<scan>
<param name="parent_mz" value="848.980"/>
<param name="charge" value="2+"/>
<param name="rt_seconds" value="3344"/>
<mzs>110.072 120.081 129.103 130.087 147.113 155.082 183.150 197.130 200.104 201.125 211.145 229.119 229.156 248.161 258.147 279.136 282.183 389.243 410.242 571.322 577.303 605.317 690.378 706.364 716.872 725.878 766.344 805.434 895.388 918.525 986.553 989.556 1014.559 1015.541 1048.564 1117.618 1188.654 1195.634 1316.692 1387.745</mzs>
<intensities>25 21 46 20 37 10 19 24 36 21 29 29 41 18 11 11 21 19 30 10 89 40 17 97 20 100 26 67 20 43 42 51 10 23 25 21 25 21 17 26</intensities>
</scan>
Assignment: VPLAQAQALVTSELEK
Certainty: very high
Monoisotopic mass: 1695.9407 Da; Matched intensity: 46%; Species: Homo sapiens; Neutral mass: 1695.945 Da; Stretches of unproven order: V1-P2, A4-Q5, S12-E13, L14-E15
Peak annotations: 129.103 is y1-H2O; 130.087 is y1-NH3; 147.113 is y1; 197.130 is b2; 258.147 is y2-H2O; 282.183 is int PLA; 389.243 is y3; 410.242 is int PLAQ; 605.317 is y5; 706.364 is y6; 805.434 is y7; 918.525 is y8; 989.556 is y9; 1117.618 is y10; 1188.654 is y11; 1387.745 is y13

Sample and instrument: Species sampled: Homo sapiens. The spectra were recorded with HCD fragmentation.